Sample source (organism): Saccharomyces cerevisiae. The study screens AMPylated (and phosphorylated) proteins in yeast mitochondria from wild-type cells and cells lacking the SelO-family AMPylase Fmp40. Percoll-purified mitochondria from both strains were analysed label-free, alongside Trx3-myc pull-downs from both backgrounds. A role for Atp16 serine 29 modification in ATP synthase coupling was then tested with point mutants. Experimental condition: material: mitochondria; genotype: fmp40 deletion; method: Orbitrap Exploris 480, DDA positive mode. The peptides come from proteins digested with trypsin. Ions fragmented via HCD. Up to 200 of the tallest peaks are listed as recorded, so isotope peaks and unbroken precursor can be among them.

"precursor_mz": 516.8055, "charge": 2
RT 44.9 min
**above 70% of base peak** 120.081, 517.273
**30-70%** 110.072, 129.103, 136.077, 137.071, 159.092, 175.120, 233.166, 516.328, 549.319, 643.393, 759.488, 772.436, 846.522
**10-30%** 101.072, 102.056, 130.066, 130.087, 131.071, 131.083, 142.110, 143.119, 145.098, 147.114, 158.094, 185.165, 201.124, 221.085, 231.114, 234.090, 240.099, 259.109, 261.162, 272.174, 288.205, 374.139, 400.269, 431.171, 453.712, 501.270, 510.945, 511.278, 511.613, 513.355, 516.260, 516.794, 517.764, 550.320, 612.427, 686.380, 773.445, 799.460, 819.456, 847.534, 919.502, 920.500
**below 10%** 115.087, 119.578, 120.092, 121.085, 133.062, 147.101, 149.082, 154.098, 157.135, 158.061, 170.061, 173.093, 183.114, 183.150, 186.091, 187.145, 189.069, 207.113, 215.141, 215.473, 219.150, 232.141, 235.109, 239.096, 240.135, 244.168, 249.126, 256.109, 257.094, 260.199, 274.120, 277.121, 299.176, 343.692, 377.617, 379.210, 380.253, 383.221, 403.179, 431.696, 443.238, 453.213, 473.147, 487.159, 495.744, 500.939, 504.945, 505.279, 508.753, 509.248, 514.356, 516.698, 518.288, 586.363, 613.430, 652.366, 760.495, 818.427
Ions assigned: 120.08 Imm-F | 121.09 Imm-F 13C | 158.09 y1-NH3 | 159.09 Imm-W | 175.12 y1 | 256.11 b2-H2O | 272.17 y2 | 274.12 b2 | 380.25 y6++ | 400.27 y3 | 403.18 b3-H2O | 513.36 y4 | 514.36 y4 13C | 612.43 y5 | 613.43 y5 13C | 759.49 y6 | 760.50 y6 13C | 846.52 y7
Proposed sequence: WSFVIKPR
Conf.: 0.99
PTMs: none
Monoisotopic mass: 1031.5916 Da
Mass error: +4.7 ppm
Matched intensity: 23%
Bond coverage: 7 of 7
Taxon: Saccharomyces cerevisiae
Precursor neutral mass: 1031.596 Da